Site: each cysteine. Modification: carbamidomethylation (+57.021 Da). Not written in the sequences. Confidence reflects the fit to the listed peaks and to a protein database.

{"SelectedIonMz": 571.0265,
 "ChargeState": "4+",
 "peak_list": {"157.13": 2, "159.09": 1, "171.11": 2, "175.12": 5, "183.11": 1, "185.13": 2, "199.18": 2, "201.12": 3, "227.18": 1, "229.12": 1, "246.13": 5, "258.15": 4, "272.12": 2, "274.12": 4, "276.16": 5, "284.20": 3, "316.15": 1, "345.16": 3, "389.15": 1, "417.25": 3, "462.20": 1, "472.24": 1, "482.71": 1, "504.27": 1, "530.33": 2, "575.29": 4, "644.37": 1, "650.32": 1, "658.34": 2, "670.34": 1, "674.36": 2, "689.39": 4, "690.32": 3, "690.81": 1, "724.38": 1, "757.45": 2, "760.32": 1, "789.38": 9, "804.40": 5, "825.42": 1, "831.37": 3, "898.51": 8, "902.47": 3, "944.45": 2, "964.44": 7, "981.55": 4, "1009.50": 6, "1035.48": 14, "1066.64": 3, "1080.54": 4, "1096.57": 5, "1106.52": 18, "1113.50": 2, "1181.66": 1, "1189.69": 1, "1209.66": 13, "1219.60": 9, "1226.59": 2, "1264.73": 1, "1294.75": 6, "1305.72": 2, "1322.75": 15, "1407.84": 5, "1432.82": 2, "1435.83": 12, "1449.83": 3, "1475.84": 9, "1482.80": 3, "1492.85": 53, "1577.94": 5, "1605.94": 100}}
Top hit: MKSDLVDLCLAACDGKLDEK 0.99
Elemental formula: C94H161N25O34S3
Calculated monoisotopic mass: 2280.0800 Da
Precursor error: -1.4 ppm
Intensity explained: 23%
Bond coverage: 13 of 19
Protein: Phosphoribosylamine--glycine ligase (purD, A0A427KF60)
Protein positions: 303-322
Measured neutral mass: 2280.077 Da
Residues the ladder does not order: M1-D4, G15-K16, L17-D18, E19-K20
Fragment ions: 1106.52: y10 | 1035.48: y9 | 789.38: b7 | 1219.60: y11 | 964.44: y8 | 804.40: y7 | 276.16: y2 | 258.15: y2-H2O | 575.29: b5 | 689.39: y6 | 345.16: int. CLA | 690.32: y12²⁺ | 902.47: b8 | 674.36: b6 | 504.27: y4 | 389.15: int. DLC | 316.15: int. SDL | 462.20: b4

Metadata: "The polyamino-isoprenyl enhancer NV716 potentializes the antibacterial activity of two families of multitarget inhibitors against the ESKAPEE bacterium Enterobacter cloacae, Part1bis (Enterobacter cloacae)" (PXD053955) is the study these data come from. Organism of origin: Enterobacter cloacae. Sample conditions: strain: ATCC 23355; material: cell lysate; extract: streptavidin enrichment of click-labelled proteins. Protein digestion was performed with trypsin. Mass spectrometer: Q Exactive Plus. Fragments with a clear isotope pattern were recalculated as singly charged ions.